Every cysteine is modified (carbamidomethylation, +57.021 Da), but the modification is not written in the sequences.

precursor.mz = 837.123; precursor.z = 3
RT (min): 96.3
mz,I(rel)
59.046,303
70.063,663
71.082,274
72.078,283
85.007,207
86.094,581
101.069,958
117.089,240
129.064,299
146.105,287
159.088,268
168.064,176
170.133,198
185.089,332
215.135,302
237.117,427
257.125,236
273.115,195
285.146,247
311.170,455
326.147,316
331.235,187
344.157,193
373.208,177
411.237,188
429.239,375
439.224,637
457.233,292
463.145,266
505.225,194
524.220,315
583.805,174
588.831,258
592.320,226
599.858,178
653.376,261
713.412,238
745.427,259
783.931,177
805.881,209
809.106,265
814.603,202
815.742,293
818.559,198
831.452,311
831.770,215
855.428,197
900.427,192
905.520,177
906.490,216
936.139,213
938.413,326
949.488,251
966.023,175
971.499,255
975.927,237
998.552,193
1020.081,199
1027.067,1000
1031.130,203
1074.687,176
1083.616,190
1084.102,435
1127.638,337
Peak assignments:
| m/z | ion |
|---|---|
| 70.063 | imm P |
| 86.094 | imm L/I |
| 129.064 | b2 |
| 257.125 | b3 |
| 326.147 | b4-18 |
| 331.235 | y3 |
| 344.157 | b4 |
| 439.224 | b5-18 |
| 745.427 | y7 |
| 831.452 | p-17^3 |
| 998.552 | y18^2 |
| 1027.067 | y19^2 |
| 1083.616 | y20^2 |
Peptide call: AGQSIGSVFPHLITQDLPSMVAIK (0.90)
Modifications: none
Molecular formula: C113H185N29O33S
Explained intensity: 27%
Backbone bonds with an ion: 7 of 23
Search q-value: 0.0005
Order taken from the database: A1-G2, S7-L17, P18-V21, A22-K24

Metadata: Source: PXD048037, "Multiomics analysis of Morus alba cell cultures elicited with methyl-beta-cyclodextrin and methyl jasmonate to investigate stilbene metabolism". Sample species: Morus alba. Morus alba cell suspension cultures were elicited with methyl-beta-cyclodextrin plus methyl jasmonate to study stilbene biosynthesis. Elicited and control cultures were sampled over a time course, and label-free proteomics was run at 24, 48 and 72 hours alongside RNA-seq used to reannotate the genome. Protein digestion was performed with trypsin. Instrument: 6550 iFunnel Q-TOF LC/MS (fragmentation by CID).